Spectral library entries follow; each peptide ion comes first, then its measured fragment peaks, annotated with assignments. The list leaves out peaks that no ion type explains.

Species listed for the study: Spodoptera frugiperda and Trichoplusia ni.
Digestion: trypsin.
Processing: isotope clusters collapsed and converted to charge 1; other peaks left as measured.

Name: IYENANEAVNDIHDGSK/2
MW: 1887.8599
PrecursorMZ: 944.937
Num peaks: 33
136.076 47 Imm-Y
186.087 16 internal-NA
244.093 22 internal-EN
249.160 82 a(2)
253.092 7 internal-HD
277.155 45 b(2)
291.168 21 y(3)
293.114 22 internal-YE
315.128 13 internal-ENA
329.147 6 internal-VND
406.195 37 b(3)
407.154 8 internal-YEN
429.171 7 internal-ENAN
478.195 7 internal-YENA
520.243 9 b(4)
525.238 14 y(5)-H2O
543.253 99 y(5)
591.276 8 b(5)
656.335 56 y(6)
771.361 28 y(7)
868.381 8 y(8)-NH3
885.406 100 y(8)
984.477 66 y(9)
1055.515 60 y(10)
1166.552 8 y(11)-H2O
1167.539 15 y(11)-NH3
1184.547 34 y(11)
1298.601 88 y(12)
1369.625 20 y(13)
1466.663 22 b(13)-NH3
1483.671 40 b(13)
1595.682 7 y(15)-NH3
1612.708 7 y(15)
Posterior probability: 0.99

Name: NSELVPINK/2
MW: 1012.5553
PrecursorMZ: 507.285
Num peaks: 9
129.102 14 y(1)-H2O
174.087 9 a(2)
202.082 13 b(2)
261.155 15 y(2)
331.124 25 b(3)
471.293 100 y(4)
570.362 31 y(5)
683.448 28 y(6)
812.486 11 y(7)
Posterior probability: 0.99

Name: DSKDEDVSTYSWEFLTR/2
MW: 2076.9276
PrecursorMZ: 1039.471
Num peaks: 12
175.119 6 y(1)
446.186 8 b(4)
536.326 5 y(4)
575.233 11 b(5)
690.263 7 b(6)
789.327 5 b(7)
938.474 14 y(7)
1202.586 19 y(9)
1289.621 100 y(10)
1388.693 30 y(11)
1503.723 14 y(12)
1747.796 8 y(14)
Posterior probability: 0.99

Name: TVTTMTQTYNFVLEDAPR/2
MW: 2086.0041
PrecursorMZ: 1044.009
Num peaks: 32
173.129 23 a(2)
175.121 4 y(1)
185.092 9 internal-TT-H2O
201.124 23 b(2)
203.103 5 internal-TT
230.114 5 internal-TQ
233.096 6 internal-TM
255.146 5 y(2)-NH3
272.172 14 y(2)
284.161 10 b(3)-H2O
302.172 7 b(3)
316.132 10 internal-TTM-H2O
334.144 4 internal-TTM
343.209 46 y(3)
385.208 24 b(4)-H2O
403.219 5 b(4)
458.237 16 y(4)
516.251 8 b(5)-H2O
587.280 17 y(5)
617.292 4 b(6)-H2O
700.363 31 y(6)
799.432 21 y(7)
946.502 25 y(8)
1060.542 46 y(9)
1223.607 63 y(10)
1324.654 89 y(11)
1435.687 17 y(12)-NH3
1452.712 55 y(12)
1535.746 12 y(13)-H2O
1553.761 100 y(13)
1684.806 31 y(14)
1785.863 6 y(15)
Posterior probability: 0.99